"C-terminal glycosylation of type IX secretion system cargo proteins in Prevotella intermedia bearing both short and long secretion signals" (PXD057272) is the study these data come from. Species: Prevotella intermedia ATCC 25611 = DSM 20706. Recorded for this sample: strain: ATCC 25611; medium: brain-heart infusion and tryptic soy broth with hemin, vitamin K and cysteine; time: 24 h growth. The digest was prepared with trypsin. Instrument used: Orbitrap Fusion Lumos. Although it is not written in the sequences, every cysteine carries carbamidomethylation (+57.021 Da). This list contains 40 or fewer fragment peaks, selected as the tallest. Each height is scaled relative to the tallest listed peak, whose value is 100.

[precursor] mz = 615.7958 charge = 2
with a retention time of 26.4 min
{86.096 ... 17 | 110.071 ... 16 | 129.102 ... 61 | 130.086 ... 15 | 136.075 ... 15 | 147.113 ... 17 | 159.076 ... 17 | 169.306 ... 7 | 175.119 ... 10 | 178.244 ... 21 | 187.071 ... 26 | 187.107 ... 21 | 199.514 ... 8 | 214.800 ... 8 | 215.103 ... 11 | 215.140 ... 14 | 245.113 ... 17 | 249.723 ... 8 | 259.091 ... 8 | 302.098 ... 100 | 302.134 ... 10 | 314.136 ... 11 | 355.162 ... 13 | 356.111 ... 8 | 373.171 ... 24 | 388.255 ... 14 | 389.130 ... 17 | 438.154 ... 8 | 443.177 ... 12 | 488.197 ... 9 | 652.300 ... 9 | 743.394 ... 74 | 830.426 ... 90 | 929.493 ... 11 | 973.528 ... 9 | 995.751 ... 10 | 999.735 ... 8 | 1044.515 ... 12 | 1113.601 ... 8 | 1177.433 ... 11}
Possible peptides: {"ADDVSPEELQK": "almost certain"}
Theoretical neutral mass: 1229.5776 Da
Error: -0.4 ppm
Explained intensity: 68%
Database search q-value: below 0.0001
Order not shown by the fragments: A1-D2, P6-E8, L9-Q10
Fragment annotation:
86.096	Imm-L/I
129.102	y1-18
130.086	y1-17
147.113	y1
159.076	a2
187.071	b2
187.107	int VS
215.103	int DV
259.091	int EE
302.098	b3
302.134	int DVS
314.136	int SPE
388.255	y3
443.177	int SPEE
488.197	b5
743.394	y6
830.426	y7
929.493	y8
1044.515	y9